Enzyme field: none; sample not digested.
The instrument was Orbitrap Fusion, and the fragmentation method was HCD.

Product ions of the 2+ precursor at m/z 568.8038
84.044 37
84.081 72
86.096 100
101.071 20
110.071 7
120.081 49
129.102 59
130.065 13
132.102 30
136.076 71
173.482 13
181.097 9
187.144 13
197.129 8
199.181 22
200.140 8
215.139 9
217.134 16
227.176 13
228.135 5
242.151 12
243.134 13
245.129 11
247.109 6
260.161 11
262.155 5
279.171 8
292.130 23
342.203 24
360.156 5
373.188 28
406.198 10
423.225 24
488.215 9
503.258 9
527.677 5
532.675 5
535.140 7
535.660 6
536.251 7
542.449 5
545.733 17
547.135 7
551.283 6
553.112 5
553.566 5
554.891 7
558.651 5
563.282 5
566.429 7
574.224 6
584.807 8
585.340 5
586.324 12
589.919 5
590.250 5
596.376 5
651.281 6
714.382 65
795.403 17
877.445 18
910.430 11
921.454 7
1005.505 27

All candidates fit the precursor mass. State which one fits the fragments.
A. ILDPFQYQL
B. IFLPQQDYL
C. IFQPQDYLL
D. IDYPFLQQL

Answer: A, ILDPFQYQL.

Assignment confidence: 99%
Annotation: 86.10 immonium L/I, 136.08 immonium Y, 714.38 b6, 120.08 immonium F, 84.04 immonium Q-NH3, 132.10 y1, 373.19 PFQ internal, 1005.51 b8, 423.23 y3, 342.20 b3, 292.13 QY internal, 199.18 a2, 101.07 immonium Q, 877.45 b7, 795.40 y6, 217.13 PF-CO internal, 243.13 y2-NH3, 227.18 b2, 242.15 y2-H2O, 586.32 b5, 910.43 y7, 245.13 PF internal, 260.16 y2, 406.20 y3-NH3, 488.22 DPFQ internal, 536.25 PFQY internal, 551.28 y4, 360.16 DPF internal